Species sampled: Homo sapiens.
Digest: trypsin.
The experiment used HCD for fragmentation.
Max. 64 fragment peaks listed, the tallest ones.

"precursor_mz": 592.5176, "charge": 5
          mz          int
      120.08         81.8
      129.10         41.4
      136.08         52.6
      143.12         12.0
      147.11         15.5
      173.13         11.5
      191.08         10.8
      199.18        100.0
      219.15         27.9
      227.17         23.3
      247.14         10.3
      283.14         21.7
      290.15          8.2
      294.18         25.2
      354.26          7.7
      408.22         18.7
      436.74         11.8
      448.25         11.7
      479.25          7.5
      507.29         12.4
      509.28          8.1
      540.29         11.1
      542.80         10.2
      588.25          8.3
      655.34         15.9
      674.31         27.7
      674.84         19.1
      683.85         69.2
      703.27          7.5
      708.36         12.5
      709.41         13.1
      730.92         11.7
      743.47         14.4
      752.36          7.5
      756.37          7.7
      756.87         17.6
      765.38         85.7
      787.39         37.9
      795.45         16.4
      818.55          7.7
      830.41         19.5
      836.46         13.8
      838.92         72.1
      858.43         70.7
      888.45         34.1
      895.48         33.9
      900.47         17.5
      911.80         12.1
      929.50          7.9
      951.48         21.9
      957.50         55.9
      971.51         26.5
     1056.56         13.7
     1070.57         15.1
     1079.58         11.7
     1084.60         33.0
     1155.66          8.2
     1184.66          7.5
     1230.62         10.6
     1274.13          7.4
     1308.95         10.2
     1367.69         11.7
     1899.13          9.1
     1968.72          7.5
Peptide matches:
- IISSDRDLLAVVFYGTEKDKNSVNFK (0.98)
PTMs: none
Theoretical neutral mass: 2957.5498 Da
Mass error: +0.6 ppm
Backbone bonds with an ion: 17 of 25
Source protein: X-ray repair cross-complementing protein 6 (XRCC6, P12956)
Taxon: Homo sapiens
Observed mass: 2957.552 Da
Residues the ladder does not order: S3-D7, L9-A10, T16-E17, N21-S22
Identified fragments: 120.08 Imm-F, 129.10 y1-H2O, 136.08 Imm-Y, 147.11 y1, 199.18 a2, 219.15 internal VF-CO, 227.17 b2, 247.14 internal VF, 294.18 y2, 408.22 y3, 507.29 y4, 540.29 y9++, 542.80 b10++, 655.34 y11++, 674.84 y12-H2O++, 683.85 y12++, 708.36 y6, 756.37 y13-H2O++, 756.87 y13-NH3++, 765.38 y13++, 787.39 b7, 836.46 y7, 838.92 y14++, 888.45 y15++, 900.47 b8, 951.48 y8, 1079.58 y9, 1084.60 b10